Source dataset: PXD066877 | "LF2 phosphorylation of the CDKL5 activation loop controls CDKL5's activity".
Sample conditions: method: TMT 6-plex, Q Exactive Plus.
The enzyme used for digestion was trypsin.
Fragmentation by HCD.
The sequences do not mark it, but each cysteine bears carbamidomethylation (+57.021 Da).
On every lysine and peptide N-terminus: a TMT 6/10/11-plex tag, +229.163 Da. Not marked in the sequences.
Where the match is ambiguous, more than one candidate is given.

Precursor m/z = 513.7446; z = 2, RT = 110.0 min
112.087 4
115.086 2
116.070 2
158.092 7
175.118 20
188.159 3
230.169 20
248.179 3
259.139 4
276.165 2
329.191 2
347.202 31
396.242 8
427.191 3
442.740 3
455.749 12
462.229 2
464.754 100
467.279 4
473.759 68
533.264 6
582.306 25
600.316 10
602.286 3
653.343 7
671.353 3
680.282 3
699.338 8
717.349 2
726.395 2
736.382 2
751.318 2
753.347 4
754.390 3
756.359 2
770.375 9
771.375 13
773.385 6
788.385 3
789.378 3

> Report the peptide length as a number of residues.
A total of 7 residues.

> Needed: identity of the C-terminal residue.
R (arginine).

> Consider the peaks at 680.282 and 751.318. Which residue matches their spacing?
gap=71.036; residue=alanine (A); residue mass=71.037

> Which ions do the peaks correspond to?
y1 +R (175.118) | y2 +T (276.165) | y3 +A (347.202) | y4 +D (462.229) | y5 +A (533.264) | b4 (680.282) | b5 +A (751.318) | y1-NH3 (158.092) | y2-NH3 (259.139) | y3-H2O (329.191) | y6-H3PO4 (602.286) | b2-H3PO4 (396.242) | b3-H3PO4 (467.279) | b4-H3PO4 (582.306) | b5-H3PO4 (653.343) | b6-H3PO4 (754.390) | p-H3PO4^2 (464.754) | Imm-R-NH3 (112.087) | intact tag (230.169)

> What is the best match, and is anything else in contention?
PS(ph)ADATR - 0.99

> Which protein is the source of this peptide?
Outer dynein arm protein 1 (ODA1, A8JF70), residues 2 to 8.